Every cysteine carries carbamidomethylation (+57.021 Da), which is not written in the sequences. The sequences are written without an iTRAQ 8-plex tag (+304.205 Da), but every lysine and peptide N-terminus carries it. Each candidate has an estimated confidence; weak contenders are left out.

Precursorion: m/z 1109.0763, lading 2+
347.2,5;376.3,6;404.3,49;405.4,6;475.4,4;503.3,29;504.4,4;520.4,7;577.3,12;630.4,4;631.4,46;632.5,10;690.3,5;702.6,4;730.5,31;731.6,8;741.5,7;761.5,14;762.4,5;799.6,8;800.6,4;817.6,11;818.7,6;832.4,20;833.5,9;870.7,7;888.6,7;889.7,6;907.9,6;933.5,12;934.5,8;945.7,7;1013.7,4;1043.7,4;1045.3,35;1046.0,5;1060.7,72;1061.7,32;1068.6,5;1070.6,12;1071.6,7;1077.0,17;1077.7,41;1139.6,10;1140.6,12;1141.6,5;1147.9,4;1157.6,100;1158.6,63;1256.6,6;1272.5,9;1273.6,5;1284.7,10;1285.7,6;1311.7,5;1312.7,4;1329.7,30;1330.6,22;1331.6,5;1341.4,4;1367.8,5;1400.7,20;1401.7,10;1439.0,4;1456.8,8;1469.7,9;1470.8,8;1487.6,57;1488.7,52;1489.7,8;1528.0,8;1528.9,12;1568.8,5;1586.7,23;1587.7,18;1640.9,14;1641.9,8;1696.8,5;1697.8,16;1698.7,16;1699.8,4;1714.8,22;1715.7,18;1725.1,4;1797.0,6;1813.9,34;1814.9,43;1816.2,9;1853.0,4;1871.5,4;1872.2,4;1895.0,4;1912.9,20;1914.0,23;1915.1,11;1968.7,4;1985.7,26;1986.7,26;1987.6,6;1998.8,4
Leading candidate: VVQVSAGDSHTAALTEDGR (almost certain)
Modifications: only the fixed ones; Elemental formula: C85[13C]7H153N28[15N]O34; Calculated monoisotopic mass: 2216.1340 Da; Precursor error: +1.8 ppm; Backbone bonds with an ion: 15 of 18; Precursor neutral mass: 2216.138 Da
Peak identities:
347.2  y3
376.3  a1
404.3  b1
405.4  b1 M+1
475.4  a2
503.3  b2
504.4  b2 M+1
577.3  y5
631.4  b3
632.5  b3 M+1
690.3  y6
702.6  a4
730.5  b4
731.6  b4 M+1
761.5  y7
762.4  y7 M+1
799.6  b5-H2O
817.6  b5
818.7  b5 M+1
832.4  y8
833.5  y8 M+1
870.7  b6-H2O
888.6  b6
933.5  y9
934.5  y9 M+1
945.7  b7
1043.7  b8-NH3
1060.7  b8
1061.7  b8 M+1
1070.6  y10
1071.6  y10 M+1
1139.6  y11-H2O
1140.6  y11-NH3
1141.6  y11-NH3 M+1
1157.6  y11
1158.6  y11 M+1
1272.5  y12
1273.6  y12 M+1
1284.7  b10
1285.7  b10 M+1
1311.7  y13-H2O
1329.7  y13
1330.6  y13 M+1
1367.8  b11-H2O
1400.7  y14
1401.7  y14 M+1
1456.8  b12
1469.7  y15-H2O
1487.6  y15
1488.7  y15 M+1
1528.0  b13
1568.8  y16-H2O
1586.7  y16
1587.7  y16 M+1
1640.9  b14
1641.9  b14 M+1
1696.8  y17-H2O
1697.8  y17-NH3
1698.7  y17-NH3 M+1
1714.8  y17
1715.7  y17 M+1
1725.1  b15-NH3
1797.0  y18-NH3
1813.9  y18
1814.9  y18 M+1
1853.0  b16-H2O

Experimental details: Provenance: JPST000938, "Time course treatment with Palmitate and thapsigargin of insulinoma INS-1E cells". Species: Rattus rattus. Sample conditions: material: INS-1E insulinoma cells; strain: INS-1E. Cleaved with trypsin. Acquisition: CID on LTQ Orbitrap Velos. Low-resolution MS/MS; allow 0.5 m/z on fragment masses.